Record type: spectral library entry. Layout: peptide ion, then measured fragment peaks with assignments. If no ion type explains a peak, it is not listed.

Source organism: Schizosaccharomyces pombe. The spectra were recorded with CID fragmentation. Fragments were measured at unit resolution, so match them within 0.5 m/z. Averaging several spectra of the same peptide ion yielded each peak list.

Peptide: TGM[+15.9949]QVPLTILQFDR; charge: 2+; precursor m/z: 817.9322
```text
ion 434.2: 35 = b4
ion 505.3: 25 = a5
ion 515.2: 79 = b5-H2O
ion 516.2: 118 = b5-NH3
ion 517.3: 19 = b5-NH3+i
ion 533.3: 160 = b5
ion 534.4: 27 = b5+i
ion 565.3: 52 = y4
ion 678.4: 97 = y5
ion 679.4: 22 = y5+i
ion 743.3: 33 = b7
ion 791.5: 123 = y6
ion 892.5: 69 = y7
ion 893.5: 19 = y7+i
ion 957.5: 45 = b9
ion 987.5: 24 = y8-H2O
ion 1102.6: 999 = y9
ion 1103.6: 284 = y9+i
ion 1201.7: 47 = y10
ion 1329.8: 28 = y11
ion 1345.7: 16 = b12
```
How sure: near certain, 99%

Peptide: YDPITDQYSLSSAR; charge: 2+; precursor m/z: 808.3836
```text
ion 420.4: 54 = y4
ion 489.3: 26 = b4
ion 533.4: 33 = y5
ion 590.3: 42 = b5
ion 620.4: 86 = y6
ion 660.4: 125 = y12-H2O²⁺
ion 669.4: 999 = y12²⁺
ion 783.5: 67 = y7
ion 799.2: 192 = prec-H2O²⁺
ion 833.5: 34 = b7
ion 911.5: 86 = y8
ion 912.4: 38 = y8+i
ion 996.4: 59 = b8
ion 1026.5: 114 = y9
ion 1109.6: 22 = y10-H2O
ion 1127.6: 228 = y10
ion 1128.6: 26 = y10+i
ion 1196.6: 35 = b10
ion 1283.6: 28 = b11
ion 1370.8: 57 = b12
```
How sure: near certain, 99%

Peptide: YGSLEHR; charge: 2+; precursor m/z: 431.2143
```text
ion 221.0: 65 = b2
ion 308.0: 69 = b3
ion 312.1: 487 = y2
ion 321.2: 252 = y5²⁺
ion 349.7: 180 = y6²⁺
ion 393.2: 34 = a4
ion 422.1: 999 = prec-H2O²⁺
ion 441.1: 206 = y3
ion 532.2: 32 = b5-H2O
ion 554.3: 130 = y4
ion 555.3: 30 = y4+i
ion 641.3: 243 = y5
ion 642.4: 47 = y5+i
ion 687.3: 69 = b6
```
How sure: near certain, 99%

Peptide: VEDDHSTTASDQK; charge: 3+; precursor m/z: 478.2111
```text
ion 201.1: 59 = a2
ion 229.1: 108 = b2
ion 257.1: 48 = y2-H2O
ion 258.1: 111 = y2-NH3
ion 275.0: 145 = y2
ion 342.1: 66 = b6²⁺
ion 434.6: 90 = b8-H2O²⁺ or b8-NH3²⁺
ion 469.7: 244 = b9-H2O²⁺
ion 545.4: 78 = y10²⁺
ion 548.2: 77 = y5
ion 570.9: 127 = b11-H2O²⁺
ion 580.0: 190 = b11²⁺
ion 603.0: 999 = y11²⁺
ion 649.2: 84 = y6
ion 667.4: 240 = y12²⁺
```
How sure: near certain, 99%